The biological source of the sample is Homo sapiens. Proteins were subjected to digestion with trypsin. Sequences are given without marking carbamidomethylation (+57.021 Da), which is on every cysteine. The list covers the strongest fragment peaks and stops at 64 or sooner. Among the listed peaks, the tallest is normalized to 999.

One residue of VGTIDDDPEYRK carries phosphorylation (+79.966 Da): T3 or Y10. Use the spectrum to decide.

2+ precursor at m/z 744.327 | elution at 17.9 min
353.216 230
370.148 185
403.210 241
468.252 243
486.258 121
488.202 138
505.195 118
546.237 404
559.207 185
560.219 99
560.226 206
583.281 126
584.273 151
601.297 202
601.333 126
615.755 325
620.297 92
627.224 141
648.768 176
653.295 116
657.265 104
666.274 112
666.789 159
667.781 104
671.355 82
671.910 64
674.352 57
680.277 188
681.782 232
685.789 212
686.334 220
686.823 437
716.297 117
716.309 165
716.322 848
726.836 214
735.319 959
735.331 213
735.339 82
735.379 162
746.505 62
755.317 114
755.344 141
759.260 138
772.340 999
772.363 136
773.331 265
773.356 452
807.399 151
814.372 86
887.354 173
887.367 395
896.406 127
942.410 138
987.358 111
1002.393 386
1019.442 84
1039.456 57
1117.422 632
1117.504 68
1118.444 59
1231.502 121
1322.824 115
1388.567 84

The modified site is Y10, giving VGTIDDDPEY(ph)RK. y3+ at 546.237, y5+ at 772.340 and y8+ at 1117.422 can be explained by Y10 but not by T3.

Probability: 99%
Ion assignments:
b4-H2O+	353.216
b5-H2O+	468.252
b5+	486.258
y3+	546.237
y8++	559.207
b6-H2O+	583.281
y9++	615.755
y4-H2O+	657.265
y10++	666.274
y11-H2O++	685.789
b7+	716.309
prec-H2O++	735.319
y5-NH3+	755.317
y5+	772.340
y6+	887.367
b9+	942.410
y7+	1002.393
y8+	1117.422
y11+	1388.567